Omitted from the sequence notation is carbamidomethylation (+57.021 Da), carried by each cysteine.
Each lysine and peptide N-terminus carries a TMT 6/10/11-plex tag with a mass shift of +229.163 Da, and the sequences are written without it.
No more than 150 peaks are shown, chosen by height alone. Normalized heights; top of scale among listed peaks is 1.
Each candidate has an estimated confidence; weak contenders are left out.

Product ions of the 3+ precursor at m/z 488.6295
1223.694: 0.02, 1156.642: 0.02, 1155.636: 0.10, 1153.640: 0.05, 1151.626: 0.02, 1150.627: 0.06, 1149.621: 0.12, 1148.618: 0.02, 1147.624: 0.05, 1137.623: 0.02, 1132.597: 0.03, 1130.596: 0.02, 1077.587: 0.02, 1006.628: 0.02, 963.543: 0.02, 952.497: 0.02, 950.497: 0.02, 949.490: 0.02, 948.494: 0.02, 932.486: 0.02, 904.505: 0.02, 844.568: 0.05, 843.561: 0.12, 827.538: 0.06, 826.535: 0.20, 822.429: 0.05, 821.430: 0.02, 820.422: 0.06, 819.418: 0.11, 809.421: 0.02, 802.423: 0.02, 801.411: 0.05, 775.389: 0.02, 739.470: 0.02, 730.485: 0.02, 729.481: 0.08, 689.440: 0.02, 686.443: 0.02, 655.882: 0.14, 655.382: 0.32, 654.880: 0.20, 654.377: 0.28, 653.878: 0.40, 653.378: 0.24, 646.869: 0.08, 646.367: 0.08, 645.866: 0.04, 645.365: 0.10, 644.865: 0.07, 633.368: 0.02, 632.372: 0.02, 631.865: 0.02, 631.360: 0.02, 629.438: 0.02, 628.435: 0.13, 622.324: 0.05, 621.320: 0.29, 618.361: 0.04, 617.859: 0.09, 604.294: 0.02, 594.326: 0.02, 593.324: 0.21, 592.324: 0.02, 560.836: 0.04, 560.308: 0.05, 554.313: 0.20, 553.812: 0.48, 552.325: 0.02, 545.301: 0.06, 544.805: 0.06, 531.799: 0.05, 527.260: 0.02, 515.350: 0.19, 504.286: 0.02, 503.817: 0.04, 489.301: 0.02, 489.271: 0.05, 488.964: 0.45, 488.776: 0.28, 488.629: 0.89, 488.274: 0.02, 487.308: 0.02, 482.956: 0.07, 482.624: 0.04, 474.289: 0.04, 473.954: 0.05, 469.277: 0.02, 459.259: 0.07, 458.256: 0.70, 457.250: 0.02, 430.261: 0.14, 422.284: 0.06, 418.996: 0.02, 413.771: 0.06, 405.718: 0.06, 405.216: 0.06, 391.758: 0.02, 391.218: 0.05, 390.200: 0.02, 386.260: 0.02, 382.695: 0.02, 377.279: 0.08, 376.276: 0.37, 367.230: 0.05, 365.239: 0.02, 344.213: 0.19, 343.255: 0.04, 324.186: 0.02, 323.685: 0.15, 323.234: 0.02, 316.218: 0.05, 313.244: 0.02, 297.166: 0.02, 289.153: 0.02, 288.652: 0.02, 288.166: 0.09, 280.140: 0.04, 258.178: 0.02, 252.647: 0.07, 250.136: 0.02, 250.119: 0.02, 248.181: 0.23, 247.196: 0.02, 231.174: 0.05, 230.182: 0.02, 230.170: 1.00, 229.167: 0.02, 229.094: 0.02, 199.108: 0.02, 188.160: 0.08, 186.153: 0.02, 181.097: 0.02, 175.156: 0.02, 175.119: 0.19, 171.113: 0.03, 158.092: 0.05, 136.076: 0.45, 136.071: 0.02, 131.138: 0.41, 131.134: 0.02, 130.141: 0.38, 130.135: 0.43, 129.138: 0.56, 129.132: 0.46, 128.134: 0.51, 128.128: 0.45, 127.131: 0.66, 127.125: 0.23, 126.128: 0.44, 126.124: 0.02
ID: NNYPTIRK 99%
Mods: only the fixed ones; Error: +0.3 ppm; Measured neutral mass: 1462.867 Da; Order not fixed by the main ion series: P4-T5, I6-R7
Ions assigned: y1 (376.276) | y3++ (323.234) | y5 (843.561) | y5++ (422.284) | y6 (1006.628) | y6++ (503.817) | y7++ (560.836) | b1 (344.213) | b2 (458.256) | b3 (621.320) | b5 (819.418) | b7++ (544.805) | y2-NH3 (515.350) | y2-NH3++ (258.178) | y3-NH3 (628.435) | y4-NH3 (729.481) | y5-NH3 (826.535) | y5-NH3++ (413.771) | y7-NH3++ (552.325) | b3-NH3 (604.294) | b5-H2O (801.411) | a1 (316.218) | a2 (430.261) | a3 (593.324) | precursor-H2O+++ (482.624) | precursor-NH3+++ (482.956) | precursor+++ (488.629) | PT-CO internal (171.113) | PT-H2O internal (181.097) | PT internal (199.108) | imm(Y) (136.076) | intact tag (230.170) | reporter ion (126.124) | reporter ion (126.128) | reporter ion (127.125) | reporter ion (127.131) | reporter ion (128.128) | reporter ion (128.134) | reporter ion (129.132) | reporter ion (129.138) | reporter ion (130.135) | reporter ion (130.141) | reporter ion (131.134) | reporter ion (131.138) | intact tag M+1 (231.174) | y1 M+1 (377.279) | b2 M+1 (459.259) | precursor+++ M+1 (488.964) | precursor+++ M+2 (489.301) | a3 M+1 (594.326) | b3 M+1 (622.324) | y3-NH3 M+1 (629.438) | y4-NH3 M+1 (730.485) | b5 M+1 (820.422) | b5 M+2 (821.430) | y5-NH3 M+1 (827.538) | y5 M+1 (844.568)

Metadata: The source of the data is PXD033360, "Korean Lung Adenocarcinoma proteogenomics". Biological source: Homo sapiens. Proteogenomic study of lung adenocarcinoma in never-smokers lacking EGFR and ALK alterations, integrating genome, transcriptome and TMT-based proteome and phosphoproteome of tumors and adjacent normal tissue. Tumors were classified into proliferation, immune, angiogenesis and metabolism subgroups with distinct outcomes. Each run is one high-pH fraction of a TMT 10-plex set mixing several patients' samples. The sample: material: lung tissue; clinical group: never-smoker lung adenocarcinoma without EGFR or ALK alteration; extract: tryptic peptides, high-pH reversed-phase fraction, global proteome; fraction: 9. Proteins were cut into peptides with trypsin. Instrument: Q Exactive; fragmentation: HCD.